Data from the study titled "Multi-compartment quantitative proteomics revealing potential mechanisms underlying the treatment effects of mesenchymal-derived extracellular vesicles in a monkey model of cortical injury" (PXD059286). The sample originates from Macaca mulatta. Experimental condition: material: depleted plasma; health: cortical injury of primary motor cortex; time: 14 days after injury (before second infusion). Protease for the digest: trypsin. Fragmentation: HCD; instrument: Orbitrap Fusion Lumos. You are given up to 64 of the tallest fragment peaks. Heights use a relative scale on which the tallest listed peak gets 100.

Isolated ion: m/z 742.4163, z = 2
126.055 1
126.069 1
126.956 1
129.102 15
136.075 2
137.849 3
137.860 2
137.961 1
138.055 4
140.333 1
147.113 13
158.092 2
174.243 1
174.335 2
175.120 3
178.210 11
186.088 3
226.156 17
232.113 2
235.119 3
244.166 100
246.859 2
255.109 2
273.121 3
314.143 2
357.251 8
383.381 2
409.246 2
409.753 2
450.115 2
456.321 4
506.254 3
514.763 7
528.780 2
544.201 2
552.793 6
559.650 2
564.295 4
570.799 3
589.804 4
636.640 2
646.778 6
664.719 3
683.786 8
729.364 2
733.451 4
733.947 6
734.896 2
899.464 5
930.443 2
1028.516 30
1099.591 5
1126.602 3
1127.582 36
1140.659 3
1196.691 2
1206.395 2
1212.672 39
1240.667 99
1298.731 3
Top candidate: ANSAGATRAVEVLPK [99%]
Mods: none; Precursor mass error: +1.8 ppm; Explained intensity: 79%; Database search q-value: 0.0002; Observed mass: 1482.818 Da
Annotated peaks:
129.102,y1-H2O
147.113,y1
158.092,a2
186.088,b2
226.156,y2-H2O
244.166,y2
255.109,b3-H2O
273.121,b3
357.251,y3
456.321,y4
506.254,b11-NH3++
514.763,b11++
564.295,b12++
729.364,b8
899.464,b10
1028.516,b11
1099.591,a12
1127.582,b12
1140.659,y11
1212.672,a13
1240.667,b13
1298.731,y13